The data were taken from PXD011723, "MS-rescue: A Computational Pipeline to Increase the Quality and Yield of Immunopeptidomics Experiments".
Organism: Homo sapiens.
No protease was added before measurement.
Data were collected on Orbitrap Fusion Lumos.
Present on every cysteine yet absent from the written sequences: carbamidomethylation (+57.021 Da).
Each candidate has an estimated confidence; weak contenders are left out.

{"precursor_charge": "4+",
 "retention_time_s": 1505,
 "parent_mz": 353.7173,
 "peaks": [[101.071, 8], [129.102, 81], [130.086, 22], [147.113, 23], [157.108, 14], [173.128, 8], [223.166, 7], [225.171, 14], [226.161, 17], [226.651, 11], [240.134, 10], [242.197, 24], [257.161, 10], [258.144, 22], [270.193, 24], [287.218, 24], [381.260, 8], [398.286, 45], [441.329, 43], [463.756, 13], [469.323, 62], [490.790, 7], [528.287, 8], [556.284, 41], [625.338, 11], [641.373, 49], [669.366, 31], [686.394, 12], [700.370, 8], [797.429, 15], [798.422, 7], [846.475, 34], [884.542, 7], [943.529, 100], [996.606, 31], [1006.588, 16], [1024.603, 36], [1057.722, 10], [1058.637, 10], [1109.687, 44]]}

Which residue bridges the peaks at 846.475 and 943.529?
For a gap of 97.054, the match is proline (P), with residue mass 97.053.

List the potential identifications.
RIKAPSRNTIQK (prob. 99%)

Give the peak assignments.
immonium Q 101.071
y1-H2O 129.102
y1-NH3 130.086
y1 147.113
b4-H2O²⁺ 226.161
b4-NH3²⁺ 226.651
a2 242.197
y2-H2O 257.161
y2-NH3 258.144
b2 270.193
b3-NH3 381.260
b3 398.286
a4 441.329
y8-NH3²⁺ 463.756
b4 469.323
internal-PSRNT 556.284
internal-PSRNTI 669.366
y7 846.475
y8 943.529
a9 996.606
b9-H2O 1006.588
b9 1024.603

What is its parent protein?
Mitogen-activated protein kinase kinase kinase 1 (MAP3K1, Q13233), residues 399 to 410.

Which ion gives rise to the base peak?
m/z 943.529, ion y8, the last 8 residues (PSRNTIQK), charge 1+.

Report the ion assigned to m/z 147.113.
m/z: 147.113 | Ion: y1 | Description: the last residue (K), charge 1+

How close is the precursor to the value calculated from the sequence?
The calculated value is m/z 353.7178, and the resulting error is -1.3 ppm.